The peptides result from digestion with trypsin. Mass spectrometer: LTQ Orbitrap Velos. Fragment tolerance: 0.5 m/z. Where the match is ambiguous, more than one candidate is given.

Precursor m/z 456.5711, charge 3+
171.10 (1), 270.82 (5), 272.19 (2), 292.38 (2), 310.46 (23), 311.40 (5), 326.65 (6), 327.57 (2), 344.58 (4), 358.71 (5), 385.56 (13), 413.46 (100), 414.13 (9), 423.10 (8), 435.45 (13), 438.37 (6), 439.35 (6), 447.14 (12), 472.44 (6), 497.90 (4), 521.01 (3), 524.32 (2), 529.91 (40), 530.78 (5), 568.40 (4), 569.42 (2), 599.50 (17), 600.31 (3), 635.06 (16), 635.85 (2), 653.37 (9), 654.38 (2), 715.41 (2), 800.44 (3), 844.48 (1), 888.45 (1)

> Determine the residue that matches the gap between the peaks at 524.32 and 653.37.
The gap amounts to 129.05; the matching residue is glutamate (E) at residue mass 129.04.

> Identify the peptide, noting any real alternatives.
VARQIM(+15.99)EVDYK, secure

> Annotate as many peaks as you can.
310.46 y2+ | 524.32 y4+ | 653.37 y5+ | 800.44 y6+ | 599.50 y9++ | 635.06 y10++ | 568.40 b5+ | 715.41 b6+ | 844.48 b7+ | 423.10 b7++ | 472.44 b8++ | 529.91 b9++ | 438.37 b4-NH3+ | 414.13 b7-H2O++ or b7-NH3++ | 569.42 b5+ isotope | 654.38 y5+ isotope

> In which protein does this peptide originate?
NAD(P)H-quinone oxidoreductase chain 5 (ndhF, Q55429), residues 622 to 632.

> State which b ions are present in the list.
b5, b6, b7, b8 and b9.